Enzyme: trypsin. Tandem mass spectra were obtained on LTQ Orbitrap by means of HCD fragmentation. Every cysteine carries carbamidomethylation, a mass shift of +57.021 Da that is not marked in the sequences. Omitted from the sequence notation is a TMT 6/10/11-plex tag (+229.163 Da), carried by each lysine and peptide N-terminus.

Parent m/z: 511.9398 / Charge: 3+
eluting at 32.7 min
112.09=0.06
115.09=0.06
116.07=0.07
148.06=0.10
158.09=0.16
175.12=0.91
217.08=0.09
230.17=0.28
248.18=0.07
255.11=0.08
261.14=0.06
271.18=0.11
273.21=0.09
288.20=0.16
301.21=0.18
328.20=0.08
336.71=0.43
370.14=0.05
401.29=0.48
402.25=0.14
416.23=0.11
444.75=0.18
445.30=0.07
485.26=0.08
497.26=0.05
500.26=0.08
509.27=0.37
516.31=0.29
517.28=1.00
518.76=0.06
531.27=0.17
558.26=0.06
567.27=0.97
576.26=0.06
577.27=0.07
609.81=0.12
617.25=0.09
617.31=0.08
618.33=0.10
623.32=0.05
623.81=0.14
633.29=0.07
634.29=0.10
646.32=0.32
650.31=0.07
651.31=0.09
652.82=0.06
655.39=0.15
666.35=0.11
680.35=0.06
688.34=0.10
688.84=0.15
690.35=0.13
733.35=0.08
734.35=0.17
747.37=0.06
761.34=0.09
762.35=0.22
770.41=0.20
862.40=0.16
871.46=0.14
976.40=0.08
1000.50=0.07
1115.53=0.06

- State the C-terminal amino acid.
  The residue is arginine (R).

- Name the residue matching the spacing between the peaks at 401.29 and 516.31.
  The distance between the peaks is 115.02, which fits the residue mass of aspartate (D), 115.03.

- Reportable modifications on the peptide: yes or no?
  No, none.

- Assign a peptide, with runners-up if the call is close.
  ATDETDRDIIR [very high, 99%]

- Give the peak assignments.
  112.09 = immonium R-17, 158.09 = y(1)-17, 175.12 = y(1), 217.08 = internal TD, 230.17 = whole tag, 271.18 = y(2)-17, 273.21 = a(1), 288.20 = y(2), 301.21 = b(1), 328.20 = y(5)-17^2+, 336.71 = y(5)^2+, 401.29 = y(3), 402.25 = b(2), 444.75 = y(7)^2+, 500.26 = y(8)-18^2+, 509.27 = y(8)^2+, 516.31 = y(4), 517.28 = b(3), 558.26 = b(8)-18^2+, 567.27 = b(8)^2+, 617.31 = y(10)^2+, 618.33 = a(4), 623.81 = b(9)^2+, 646.32 = b(4), 655.39 = y(5)-17, 680.35 = b(10)^2+, 747.37 = b(5), 770.41 = y(6)-17, 862.40 = b(6), 871.46 = y(7)-17